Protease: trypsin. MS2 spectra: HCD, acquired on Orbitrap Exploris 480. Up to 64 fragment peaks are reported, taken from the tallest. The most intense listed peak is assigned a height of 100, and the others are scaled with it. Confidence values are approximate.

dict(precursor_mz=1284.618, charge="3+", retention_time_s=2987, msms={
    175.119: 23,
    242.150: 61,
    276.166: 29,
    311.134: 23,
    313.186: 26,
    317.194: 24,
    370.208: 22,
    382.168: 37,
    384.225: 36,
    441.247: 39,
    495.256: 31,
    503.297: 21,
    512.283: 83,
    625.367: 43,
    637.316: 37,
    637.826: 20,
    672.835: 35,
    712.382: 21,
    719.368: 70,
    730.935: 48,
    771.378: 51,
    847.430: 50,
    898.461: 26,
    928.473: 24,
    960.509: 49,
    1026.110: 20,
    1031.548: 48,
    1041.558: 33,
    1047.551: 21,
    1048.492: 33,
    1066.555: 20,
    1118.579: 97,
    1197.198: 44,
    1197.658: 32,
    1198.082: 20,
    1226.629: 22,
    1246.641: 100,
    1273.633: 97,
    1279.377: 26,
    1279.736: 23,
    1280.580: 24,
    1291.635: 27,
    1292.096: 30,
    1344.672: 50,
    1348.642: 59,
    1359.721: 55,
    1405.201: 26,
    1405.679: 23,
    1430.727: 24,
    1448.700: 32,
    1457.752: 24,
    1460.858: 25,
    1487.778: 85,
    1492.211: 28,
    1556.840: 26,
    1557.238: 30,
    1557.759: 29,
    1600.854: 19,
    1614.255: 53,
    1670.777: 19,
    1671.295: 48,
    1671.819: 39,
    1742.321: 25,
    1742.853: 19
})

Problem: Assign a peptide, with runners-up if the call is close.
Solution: GALQAAIDESSINSTFDELSDMVIAPKGGYPNQDAAR [near certain, 99%]

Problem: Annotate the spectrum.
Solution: [(175.119, "y1"), (242.150, "b3"), (313.186, "int. ALQ"), (317.194, "y3"), (370.208, "b4"), (384.225, "int. ALQA"), (441.247, "b5"), (495.256, "b6-17"), (512.283, "b6"), (625.367, "b7"), (637.316, "y12^2"), (672.835, "y13^2"), (771.378, "y7"), (1048.492, "y10"), (1273.633, "y12"), (1291.635, "y24^2"), (1344.672, "y13"), (1348.642, "y25^2"), (1405.201, "y26^2"), (1448.700, "y27^2"), (1457.752, "y14"), (1492.211, "y28^2"), (1556.840, "y15"), (1614.255, "y30^2"), (1670.777, "y31^2")]

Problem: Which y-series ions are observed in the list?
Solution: y1, y3, y7, y10, y12, y13, y14, y15, y24, y25, y26, y27, y28, y30 and y31.